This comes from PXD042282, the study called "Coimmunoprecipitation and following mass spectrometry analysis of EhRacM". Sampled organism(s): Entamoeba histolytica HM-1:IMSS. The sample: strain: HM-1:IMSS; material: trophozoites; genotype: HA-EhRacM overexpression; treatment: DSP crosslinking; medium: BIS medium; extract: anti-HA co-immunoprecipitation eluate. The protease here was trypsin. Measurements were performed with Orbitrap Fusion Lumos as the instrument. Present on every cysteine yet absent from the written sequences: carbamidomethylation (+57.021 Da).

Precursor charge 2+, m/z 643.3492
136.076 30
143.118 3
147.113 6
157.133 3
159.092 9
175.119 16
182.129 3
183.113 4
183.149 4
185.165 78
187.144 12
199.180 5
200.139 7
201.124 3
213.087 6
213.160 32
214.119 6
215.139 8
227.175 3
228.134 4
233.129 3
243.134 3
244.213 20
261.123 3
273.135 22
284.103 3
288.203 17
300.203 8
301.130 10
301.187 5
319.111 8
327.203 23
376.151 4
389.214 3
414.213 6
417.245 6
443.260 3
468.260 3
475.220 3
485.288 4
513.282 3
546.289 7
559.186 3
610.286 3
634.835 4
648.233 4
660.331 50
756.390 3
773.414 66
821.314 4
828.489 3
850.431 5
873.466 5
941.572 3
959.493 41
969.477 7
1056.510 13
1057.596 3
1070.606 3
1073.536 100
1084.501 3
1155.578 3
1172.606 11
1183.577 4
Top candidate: IVNWLNEEIR
Estimated probability: 99%
Not ruled out: none
PTMs: none | Calculated mass: 1284.6826 Da | Precursor error: +0.9 ppm | Share of listed intensity explained: 74% | Backbone bonds with an ion: 9 of 9 | From protein: DH domain-containing protein (EHI_158230, C4M2E2) | Location: 589-598 | Precursor neutral mass: 1284.684 Da | Residues the ladder does not order: none
Annotation:
159.092 immonium W
175.119 y1
185.165 a2
200.139 LN-CO internal
213.160 b2
214.119 VN internal
215.139 EI-CO internal
228.134 LN internal
243.134 EI internal
273.135 NW-CO internal
288.203 y2
301.130 NW internal
327.203 b3
414.213 NWL internal
417.245 y3
485.288 a4
513.282 b4
546.289 y4
634.835 precursor-NH3++
660.331 y5
756.390 y6-NH3
773.414 y6
959.493 y7
1056.510 y8-NH3
1073.536 y8
1155.578 y9-NH3
1172.606 y9